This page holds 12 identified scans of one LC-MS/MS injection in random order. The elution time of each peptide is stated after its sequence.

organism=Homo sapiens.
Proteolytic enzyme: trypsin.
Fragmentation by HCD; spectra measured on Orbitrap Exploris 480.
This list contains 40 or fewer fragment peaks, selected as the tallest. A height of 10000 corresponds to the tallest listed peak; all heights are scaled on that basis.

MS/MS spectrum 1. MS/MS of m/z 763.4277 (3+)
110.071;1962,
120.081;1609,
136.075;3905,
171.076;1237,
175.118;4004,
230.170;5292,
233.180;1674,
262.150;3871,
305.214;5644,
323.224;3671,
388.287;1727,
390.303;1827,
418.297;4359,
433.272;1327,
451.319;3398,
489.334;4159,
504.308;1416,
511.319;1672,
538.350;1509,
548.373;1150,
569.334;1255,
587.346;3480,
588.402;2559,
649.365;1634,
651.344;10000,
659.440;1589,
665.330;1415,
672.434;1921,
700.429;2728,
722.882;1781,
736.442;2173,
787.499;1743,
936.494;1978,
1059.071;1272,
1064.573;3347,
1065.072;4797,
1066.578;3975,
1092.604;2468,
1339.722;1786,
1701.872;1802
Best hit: (+304.21)-IAVAQYSDDVK(+304.21)VESR (prob. 99%)
Peak identities:
136.075 imm. Y
175.118 y1
262.150 y2
305.214 tag ion
390.303 a1
418.297 b1
489.334 b2
511.319 y6^2
588.402 b3
659.440 b4
787.499 b5
RT: 67.2 min

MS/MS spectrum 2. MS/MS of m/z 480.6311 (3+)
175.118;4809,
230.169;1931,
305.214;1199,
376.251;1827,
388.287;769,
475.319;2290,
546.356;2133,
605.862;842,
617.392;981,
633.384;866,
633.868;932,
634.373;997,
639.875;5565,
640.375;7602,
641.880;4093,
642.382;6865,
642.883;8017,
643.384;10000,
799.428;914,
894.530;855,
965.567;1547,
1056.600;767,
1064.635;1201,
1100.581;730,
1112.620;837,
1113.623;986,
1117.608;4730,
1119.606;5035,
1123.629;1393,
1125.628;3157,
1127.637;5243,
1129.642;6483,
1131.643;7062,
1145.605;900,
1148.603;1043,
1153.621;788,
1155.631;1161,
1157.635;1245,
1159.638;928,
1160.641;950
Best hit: (+304.21)-AVAASK(+304.21)ER (prob. 99%)
Peak identities:
175.118 y1
305.214 tag ion
376.251 b1
475.319 b2
546.356 b3
617.392 b4
633.384 b7^2
894.530 y5
965.567 y6
1064.635 y7
RT: 27.3 min

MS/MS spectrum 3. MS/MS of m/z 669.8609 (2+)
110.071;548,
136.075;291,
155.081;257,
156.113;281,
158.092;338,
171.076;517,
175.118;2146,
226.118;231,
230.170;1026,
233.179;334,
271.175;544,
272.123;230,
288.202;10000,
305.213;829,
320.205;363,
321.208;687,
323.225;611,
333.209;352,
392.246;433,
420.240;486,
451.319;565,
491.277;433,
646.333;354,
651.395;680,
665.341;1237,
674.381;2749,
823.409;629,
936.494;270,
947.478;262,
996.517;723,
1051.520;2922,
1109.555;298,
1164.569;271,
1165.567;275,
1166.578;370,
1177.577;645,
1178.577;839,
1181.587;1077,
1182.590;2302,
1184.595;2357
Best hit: (+304.21)-STGDGTLDIR (prob. 99%)
Peak identities:
158.092 y1-NH3
175.118 y1
271.175 y2-NH3
288.202 y2
305.213 tag ion
392.246 b1
665.341 b4
674.381 y6
823.409 b6
936.494 b7
947.478 y9
1051.520 b8
RT: 48.5 min

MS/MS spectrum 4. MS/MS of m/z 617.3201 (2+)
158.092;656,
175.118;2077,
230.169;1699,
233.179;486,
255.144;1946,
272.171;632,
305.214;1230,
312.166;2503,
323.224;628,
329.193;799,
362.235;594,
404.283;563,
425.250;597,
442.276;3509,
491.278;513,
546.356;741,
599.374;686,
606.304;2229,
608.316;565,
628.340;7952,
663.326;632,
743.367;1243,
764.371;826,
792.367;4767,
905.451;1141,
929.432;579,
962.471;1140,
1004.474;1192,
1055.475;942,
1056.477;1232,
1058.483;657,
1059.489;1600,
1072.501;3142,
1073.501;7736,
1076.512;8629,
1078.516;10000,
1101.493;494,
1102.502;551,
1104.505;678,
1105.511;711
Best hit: (+304.21)-GEDGEIGPR (prob. 99%)
Peak identities:
158.092 y1-NH3
175.118 y1
255.144 y2-NH3
272.171 y2
305.214 tag ion
312.166 y3-NH3
329.193 y3
362.235 b1
425.250 y4-NH3
442.276 y4
491.278 b2
606.304 b3
608.316 p-H2O^2
628.340 y6
663.326 b4
743.367 y7
764.371 a5
792.367 b5
905.451 b6
962.471 b7
RT: 31.9 min

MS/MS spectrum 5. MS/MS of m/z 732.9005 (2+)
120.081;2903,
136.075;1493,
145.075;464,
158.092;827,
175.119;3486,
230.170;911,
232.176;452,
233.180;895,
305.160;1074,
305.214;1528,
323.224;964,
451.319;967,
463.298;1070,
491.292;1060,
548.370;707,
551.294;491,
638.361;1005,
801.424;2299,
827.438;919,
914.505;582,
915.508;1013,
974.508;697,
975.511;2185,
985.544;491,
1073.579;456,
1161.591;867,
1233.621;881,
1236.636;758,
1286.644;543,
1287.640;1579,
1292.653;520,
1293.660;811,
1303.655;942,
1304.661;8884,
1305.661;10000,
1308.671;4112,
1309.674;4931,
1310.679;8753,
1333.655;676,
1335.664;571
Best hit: (+304.21)-WFYIASAFR (prob. 99%)
Peak identities:
120.081 imm. F
136.075 imm. Y
158.092 y1-NH3
175.119 y1
305.160 y2-NH3
305.214 tag ion
463.298 a1
491.292 b1
551.294 y5
638.361 b2
801.424 b3
827.438 y7
914.505 b4
974.508 y8
985.544 b5
RT: 101.7 min

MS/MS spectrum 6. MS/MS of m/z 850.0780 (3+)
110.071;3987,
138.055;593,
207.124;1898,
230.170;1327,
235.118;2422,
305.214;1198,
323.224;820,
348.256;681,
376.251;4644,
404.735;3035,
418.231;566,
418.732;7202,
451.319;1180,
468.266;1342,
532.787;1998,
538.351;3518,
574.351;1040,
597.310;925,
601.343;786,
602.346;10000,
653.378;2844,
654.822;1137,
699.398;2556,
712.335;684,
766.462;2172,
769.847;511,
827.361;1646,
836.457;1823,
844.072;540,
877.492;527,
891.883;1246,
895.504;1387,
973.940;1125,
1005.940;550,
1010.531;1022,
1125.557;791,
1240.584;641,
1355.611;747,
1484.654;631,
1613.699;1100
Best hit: (+304.21)-APEPHVEEDDDDELDSK(+304.21) (prob. 99%)
Peak identities:
110.071 imm. H
207.124 internal PH-CO
235.118 internal PH
305.214 tag ion
348.256 a1
376.251 b1
418.732 b5^2
451.319 y1
468.266 b6^2
532.787 b7^2
538.351 y2
574.351 a3
597.310 b8^2
602.346 b3
653.378 y3
654.822 b9^2
699.398 b4
712.335 b10^2
766.462 y4
769.847 b11^2
827.361 b12^2
836.457 b5
844.072 p-H2O^3
877.492 y5-H2O
891.883 b13^2
895.504 y5
973.940 y14^2
1005.940 b15^2
1010.531 y6
1125.557 y7
1240.584 y8
1355.611 y9
1484.654 y10
1613.699 y11
RT: 55.6 min

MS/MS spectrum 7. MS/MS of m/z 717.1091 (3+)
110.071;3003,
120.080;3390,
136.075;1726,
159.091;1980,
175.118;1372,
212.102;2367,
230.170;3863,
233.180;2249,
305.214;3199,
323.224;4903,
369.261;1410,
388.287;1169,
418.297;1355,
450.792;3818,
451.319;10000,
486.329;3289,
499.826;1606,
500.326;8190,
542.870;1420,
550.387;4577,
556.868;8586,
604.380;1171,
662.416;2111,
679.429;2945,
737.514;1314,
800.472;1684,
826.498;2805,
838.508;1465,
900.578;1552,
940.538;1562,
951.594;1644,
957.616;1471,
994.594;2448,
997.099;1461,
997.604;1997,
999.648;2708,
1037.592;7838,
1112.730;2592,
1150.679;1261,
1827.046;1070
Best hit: (+304.21)-K(+304.21)YVLPNFEVK(+304.21) (prob. 99%)
Peak identities:
120.080 imm. F
136.075 imm. Y
212.102 internal PN
305.214 tag ion
369.261 b1^2
450.792 b2^2
451.319 y1
500.326 b3^2
550.387 y2
556.868 b4^2
662.416 b6^2
679.429 y3
737.514 b1
800.472 b8^2
826.498 y4
900.578 b2
940.538 y5
999.648 b3
1037.592 y6
1112.730 b4
1150.679 y7
RT: 83.3 min

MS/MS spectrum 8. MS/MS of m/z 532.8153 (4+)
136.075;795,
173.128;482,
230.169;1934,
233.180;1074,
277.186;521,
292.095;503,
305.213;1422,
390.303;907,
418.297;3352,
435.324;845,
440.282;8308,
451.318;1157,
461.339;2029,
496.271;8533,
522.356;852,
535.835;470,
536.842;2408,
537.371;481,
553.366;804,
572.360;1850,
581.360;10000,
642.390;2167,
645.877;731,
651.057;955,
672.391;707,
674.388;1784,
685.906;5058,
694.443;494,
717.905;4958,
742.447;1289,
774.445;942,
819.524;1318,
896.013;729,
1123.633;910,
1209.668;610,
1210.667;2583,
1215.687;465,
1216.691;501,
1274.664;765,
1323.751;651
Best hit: (+304.21)-IYISGM(+15.99)APRPSLAK(+304.21) (prob. 99%)
Peak identities:
136.075 imm. Y
292.095 internal SGM(+15.99)
305.213 tag ion
390.303 a1
418.297 b1
451.318 y1
522.356 y2
536.842 y7^2
553.366 a2
572.360 y8^2
581.360 b2
642.390 y10-CH4SO^2
645.877 y9^2
674.388 y10^2
685.906 y11-CH4SO^2
694.443 b3
717.905 y11^2
742.447 y12-CH4SO^2
774.445 y12^2
819.524 y5
RT: 53.4 min

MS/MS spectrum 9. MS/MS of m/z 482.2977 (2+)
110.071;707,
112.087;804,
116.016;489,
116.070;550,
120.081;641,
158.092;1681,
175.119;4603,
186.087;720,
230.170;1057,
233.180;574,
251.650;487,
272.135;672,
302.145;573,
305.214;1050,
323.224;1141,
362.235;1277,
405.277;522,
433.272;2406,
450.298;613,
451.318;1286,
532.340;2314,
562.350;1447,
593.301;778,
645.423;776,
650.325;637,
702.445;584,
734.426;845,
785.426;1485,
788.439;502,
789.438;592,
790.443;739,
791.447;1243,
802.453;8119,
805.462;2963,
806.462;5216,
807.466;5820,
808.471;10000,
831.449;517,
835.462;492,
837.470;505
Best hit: (+304.21)-GAVLGSR (prob. 98%)
Peak identities:
112.087 imm. R-NH3
158.092 y1-NH3
175.119 y1
302.145 y3-NH3
305.214 tag ion
362.235 b1
405.277 a2
433.272 b2
532.340 b3
645.423 b4
702.445 b5
RT: 34.4 min

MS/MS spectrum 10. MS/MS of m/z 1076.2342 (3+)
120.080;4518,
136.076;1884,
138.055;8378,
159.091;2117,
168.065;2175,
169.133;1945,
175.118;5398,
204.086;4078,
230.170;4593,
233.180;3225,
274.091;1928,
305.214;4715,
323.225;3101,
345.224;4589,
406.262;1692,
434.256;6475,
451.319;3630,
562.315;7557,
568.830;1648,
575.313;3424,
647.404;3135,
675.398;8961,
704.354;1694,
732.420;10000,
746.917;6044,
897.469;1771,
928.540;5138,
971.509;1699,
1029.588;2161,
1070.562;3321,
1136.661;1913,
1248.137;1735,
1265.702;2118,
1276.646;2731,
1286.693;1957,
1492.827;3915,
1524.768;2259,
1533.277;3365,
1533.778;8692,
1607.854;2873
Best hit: (+304.21)-EQLGPVTQEFWDNLEK(+304.21)ETEGLR (prob. 99%)
Peak identities:
120.080 imm. F
159.091 imm. W
175.118 y1
305.214 tag ion
345.224 y3
406.262 a1
434.256 b1
562.315 b2
568.830 y7^2
575.313 y5
647.404 a3
675.398 b3
704.354 y6
732.420 b4
746.917 y10^2
897.469 y12^2
928.540 b6
1029.588 b7
1070.562 p-NH3^3
1136.661 y7
1248.137 y18^2
1265.702 y8
1276.646 y19^2
1286.693 b9
1492.827 y10
1607.854 y11
RT: 103.2 min

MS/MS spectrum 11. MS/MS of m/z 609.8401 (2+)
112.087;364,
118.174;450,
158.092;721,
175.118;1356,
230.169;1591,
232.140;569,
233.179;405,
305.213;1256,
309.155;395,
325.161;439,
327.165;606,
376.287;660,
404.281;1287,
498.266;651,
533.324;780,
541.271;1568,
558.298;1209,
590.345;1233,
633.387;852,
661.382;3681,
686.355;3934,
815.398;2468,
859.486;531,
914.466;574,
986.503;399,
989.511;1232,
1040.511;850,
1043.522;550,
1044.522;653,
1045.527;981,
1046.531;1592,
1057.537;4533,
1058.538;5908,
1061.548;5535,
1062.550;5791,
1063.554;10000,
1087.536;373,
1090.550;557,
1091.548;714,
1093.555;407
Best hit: (+304.21)-VEGAPTQGR (prob. 99%)
Peak identities:
112.087 imm. R-NH3
158.092 y1-NH3
175.118 y1
232.140 y2
305.213 tag ion
309.155 internal PTQ-H2O
327.165 internal PTQ
376.287 a1
404.281 b1
533.324 b2
541.271 y5-NH3
558.298 y5
590.345 b3
633.387 a4
661.382 b4
686.355 y7
815.398 y8
859.486 b6
RT: 28.9 min

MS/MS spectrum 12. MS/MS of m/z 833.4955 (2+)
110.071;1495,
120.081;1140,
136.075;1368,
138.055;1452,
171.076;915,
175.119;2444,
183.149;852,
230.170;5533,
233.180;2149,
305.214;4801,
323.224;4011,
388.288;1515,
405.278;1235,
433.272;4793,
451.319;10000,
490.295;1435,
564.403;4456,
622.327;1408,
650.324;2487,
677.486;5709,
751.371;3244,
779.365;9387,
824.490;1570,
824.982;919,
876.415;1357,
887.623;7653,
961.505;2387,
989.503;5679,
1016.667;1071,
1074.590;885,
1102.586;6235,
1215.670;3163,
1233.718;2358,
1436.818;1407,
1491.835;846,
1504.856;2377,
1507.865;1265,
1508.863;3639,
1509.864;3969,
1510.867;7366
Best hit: (+304.21)-QGC(+57.02)EPILIK(+304.21) (prob. 99%)
Peak identities:
305.214 tag ion
405.278 a1
433.272 b1
451.319 y1
490.295 b2
564.403 y2
622.327 a3
650.324 b3
677.486 y3
751.371 a4
779.365 b4
824.490 p-H2O^2
824.982 p-NH3^2
876.415 b5
887.623 y5
961.505 a6
989.503 b6
1016.667 y6
1074.590 a7
1102.586 b7
1215.670 b8
1233.718 y8
RT: 73.2 min